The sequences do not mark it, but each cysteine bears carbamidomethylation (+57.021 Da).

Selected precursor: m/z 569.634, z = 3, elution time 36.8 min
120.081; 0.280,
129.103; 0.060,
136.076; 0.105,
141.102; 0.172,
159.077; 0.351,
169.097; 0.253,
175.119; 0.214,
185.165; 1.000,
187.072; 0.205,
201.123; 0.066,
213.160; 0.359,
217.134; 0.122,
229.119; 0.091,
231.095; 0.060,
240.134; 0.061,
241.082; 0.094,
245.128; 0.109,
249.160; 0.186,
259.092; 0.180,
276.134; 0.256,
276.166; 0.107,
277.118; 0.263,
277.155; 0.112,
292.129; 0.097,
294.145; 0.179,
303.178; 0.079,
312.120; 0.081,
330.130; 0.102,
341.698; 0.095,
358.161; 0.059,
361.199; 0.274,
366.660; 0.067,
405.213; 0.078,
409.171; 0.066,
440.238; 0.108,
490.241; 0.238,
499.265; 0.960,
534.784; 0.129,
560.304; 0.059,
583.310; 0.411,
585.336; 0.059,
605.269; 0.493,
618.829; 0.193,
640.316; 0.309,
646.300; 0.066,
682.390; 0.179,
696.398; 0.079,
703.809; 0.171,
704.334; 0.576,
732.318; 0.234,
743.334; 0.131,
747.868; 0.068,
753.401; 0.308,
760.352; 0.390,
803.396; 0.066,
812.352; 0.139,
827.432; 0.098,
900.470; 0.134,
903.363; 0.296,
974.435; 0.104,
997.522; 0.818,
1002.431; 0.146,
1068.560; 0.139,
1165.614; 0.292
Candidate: LVEEAPAPFLAEHQR
Reliability: 99%
Modifications: none
Formula: C77H119N21O23
Monoisotopic mass: 1705.8788 Da
Intensity explained: 55%
Backbone bonds with an ion: 11 of 14
From protein: Biotin carboxylase (GPY51_15505, A0A6L9JR98)
Residues: 244-258
Order not shown by the fragments: L1-V2, A11-E12
Matched peaks:
120.081; 0.280 [imm(F)],
129.103; 0.060 [?],
136.076; 0.105 [?],
141.102; 0.172 [AP-CO internal],
159.077; 0.351 [?],
169.097; 0.253 [AP internal],
175.119; 0.214 [y1+],
185.165; 1.000 [a2+],
187.072; 0.205 [?],
201.123; 0.066 [VE-CO internal],
213.160; 0.359 [b2+],
217.134; 0.122 [PF-CO internal],
229.119; 0.091 [VE internal],
231.095; 0.060 [EE-CO internal],
240.134; 0.061 [APA internal],
241.082; 0.094 [EE-H2O internal],
245.128; 0.109 [PF internal],
249.160; 0.186 [?],
259.092; 0.180 [EE internal],
276.134; 0.256 [?],
276.166; 0.107 [?],
277.118; 0.263 [?],
277.155; 0.112 [?],
292.129; 0.097 [?],
294.145; 0.179 [?],
303.178; 0.079 [y2+],
312.120; 0.081 [EEA-H2O internal],
330.130; 0.102 [EEA internal],
341.698; 0.095 [?],
358.161; 0.059 [VEE internal],
361.199; 0.274 [?],
366.660; 0.067 [?],
405.213; 0.078 [?],
409.171; 0.066 [?],
440.238; 0.108 [y3+],
490.241; 0.238 [?],
499.265; 0.960 [y8++],
534.784; 0.129 [y9++],
560.304; 0.059 [?],
583.310; 0.411 [y10++],
585.336; 0.059 [?],
605.269; 0.493 [?],
618.829; 0.193 [y11++],
640.316; 0.309 [y5+],
646.300; 0.066 [?],
682.390; 0.179 [?],
696.398; 0.079 [?],
703.809; 0.171 [?],
704.334; 0.576 [?],
732.318; 0.234 [?],
743.334; 0.131 [?],
747.868; 0.068 [y13++],
753.401; 0.308 [y6+],
760.352; 0.390 [?],
803.396; 0.066 [?],
812.352; 0.139 [?],
827.432; 0.098 [?],
900.470; 0.134 [y7+],
903.363; 0.296 [?],
974.435; 0.104 [?],
997.522; 0.818 [y8+],
1002.431; 0.146 [?],
1068.560; 0.139 [y9+],
1165.614; 0.292 [y10+]

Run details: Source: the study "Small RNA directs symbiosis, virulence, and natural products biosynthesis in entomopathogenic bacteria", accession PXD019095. Biological source: Photorhabdus laumondii. enzyme=trypsin. Spectra from Q Exactive.